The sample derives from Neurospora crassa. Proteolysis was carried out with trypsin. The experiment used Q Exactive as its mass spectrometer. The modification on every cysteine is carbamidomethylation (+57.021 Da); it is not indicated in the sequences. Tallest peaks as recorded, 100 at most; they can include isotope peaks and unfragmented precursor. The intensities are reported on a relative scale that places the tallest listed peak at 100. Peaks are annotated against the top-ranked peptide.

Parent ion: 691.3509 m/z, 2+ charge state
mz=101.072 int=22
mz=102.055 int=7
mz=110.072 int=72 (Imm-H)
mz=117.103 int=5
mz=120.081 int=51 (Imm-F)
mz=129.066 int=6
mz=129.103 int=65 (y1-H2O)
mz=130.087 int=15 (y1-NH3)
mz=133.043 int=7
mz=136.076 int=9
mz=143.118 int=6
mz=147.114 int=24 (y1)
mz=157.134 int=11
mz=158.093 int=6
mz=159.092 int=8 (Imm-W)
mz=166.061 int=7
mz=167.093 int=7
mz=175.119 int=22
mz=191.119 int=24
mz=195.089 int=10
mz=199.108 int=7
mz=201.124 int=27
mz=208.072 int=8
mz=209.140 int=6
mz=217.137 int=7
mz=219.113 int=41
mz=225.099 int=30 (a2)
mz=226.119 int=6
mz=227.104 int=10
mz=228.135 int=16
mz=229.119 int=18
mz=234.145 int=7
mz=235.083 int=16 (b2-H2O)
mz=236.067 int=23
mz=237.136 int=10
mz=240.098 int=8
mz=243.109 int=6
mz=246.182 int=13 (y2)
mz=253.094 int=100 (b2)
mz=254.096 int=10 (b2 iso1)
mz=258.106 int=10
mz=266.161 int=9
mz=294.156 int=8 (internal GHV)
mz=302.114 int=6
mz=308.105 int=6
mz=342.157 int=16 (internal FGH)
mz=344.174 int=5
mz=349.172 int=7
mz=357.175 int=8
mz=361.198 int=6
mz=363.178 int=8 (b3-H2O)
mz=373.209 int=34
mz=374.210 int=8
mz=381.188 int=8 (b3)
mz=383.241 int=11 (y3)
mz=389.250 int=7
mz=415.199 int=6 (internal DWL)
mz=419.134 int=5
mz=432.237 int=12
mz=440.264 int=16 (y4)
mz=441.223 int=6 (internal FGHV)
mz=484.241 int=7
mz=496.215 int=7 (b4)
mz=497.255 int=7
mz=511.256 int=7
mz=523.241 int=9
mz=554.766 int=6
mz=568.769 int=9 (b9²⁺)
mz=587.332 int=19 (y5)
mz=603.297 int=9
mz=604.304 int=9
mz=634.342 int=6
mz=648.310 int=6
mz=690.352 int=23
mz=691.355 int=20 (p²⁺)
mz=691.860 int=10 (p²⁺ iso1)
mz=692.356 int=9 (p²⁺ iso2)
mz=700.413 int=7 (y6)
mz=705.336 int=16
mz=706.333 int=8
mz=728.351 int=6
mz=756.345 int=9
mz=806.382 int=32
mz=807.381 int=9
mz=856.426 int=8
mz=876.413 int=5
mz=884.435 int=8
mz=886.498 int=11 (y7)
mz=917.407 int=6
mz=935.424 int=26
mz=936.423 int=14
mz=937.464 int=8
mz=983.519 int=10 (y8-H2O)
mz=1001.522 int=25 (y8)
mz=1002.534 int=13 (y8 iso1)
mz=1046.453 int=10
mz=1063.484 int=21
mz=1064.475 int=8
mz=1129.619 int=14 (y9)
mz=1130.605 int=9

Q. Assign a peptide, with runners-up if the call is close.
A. DHKDWLFGHVK
Conf.: confident

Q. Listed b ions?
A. b2, b3, b4 and b9.